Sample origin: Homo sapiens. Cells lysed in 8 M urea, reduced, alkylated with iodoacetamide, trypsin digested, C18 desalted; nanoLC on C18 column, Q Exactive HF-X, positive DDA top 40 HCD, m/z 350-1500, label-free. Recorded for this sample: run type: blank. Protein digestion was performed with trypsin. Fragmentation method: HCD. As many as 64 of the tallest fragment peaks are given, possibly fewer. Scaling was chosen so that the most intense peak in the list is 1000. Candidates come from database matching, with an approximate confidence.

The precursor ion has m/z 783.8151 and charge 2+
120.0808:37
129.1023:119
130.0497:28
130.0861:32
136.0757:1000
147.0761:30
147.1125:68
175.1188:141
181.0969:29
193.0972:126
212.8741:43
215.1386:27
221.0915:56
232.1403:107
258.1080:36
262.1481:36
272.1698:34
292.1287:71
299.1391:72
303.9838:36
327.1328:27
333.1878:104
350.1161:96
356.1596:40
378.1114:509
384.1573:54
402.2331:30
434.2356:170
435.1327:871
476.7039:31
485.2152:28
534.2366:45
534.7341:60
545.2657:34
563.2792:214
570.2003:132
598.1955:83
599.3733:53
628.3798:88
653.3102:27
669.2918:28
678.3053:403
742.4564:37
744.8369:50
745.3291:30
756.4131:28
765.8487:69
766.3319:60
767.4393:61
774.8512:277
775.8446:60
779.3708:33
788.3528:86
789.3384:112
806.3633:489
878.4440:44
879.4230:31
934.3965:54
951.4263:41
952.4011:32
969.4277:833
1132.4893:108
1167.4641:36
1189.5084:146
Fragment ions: 175.1188 [y1]; 232.1403 [y2]; 333.1878 [y3]; 434.2356 [y4]; 563.2792 [y5]; 678.3053 [y6]; 806.3633 [y7]; 969.4277 [y8]; 485.2152 [y8^2]; 1132.4893 [y9]; 1189.5084 [y10]; 378.1114 [b3]; 435.1327 [b4]; 598.1955 [b5]; 545.2657 [y5-H2O]; 788.3528 [y7-H2O]; 789.3384 [y7-NH3]; 952.4011 [y8-NH3]; 476.7039 [y8-NH3^2]; 350.1161 [a3]; 570.2003 [a5]; 193.0972 [int(YG-CO)]; 221.0915 [int(YG)]; 292.1287 [int(YQ)]; 299.1391 [int(YY-CO)]; 327.1328 [int(YY)]; 384.1573 [int(YGY)]; 136.0757 [Y immonium]
Matches:
1) C(+39.99)AYGYYQDETTGR (70%)
Neutral mass: 1565.616 Da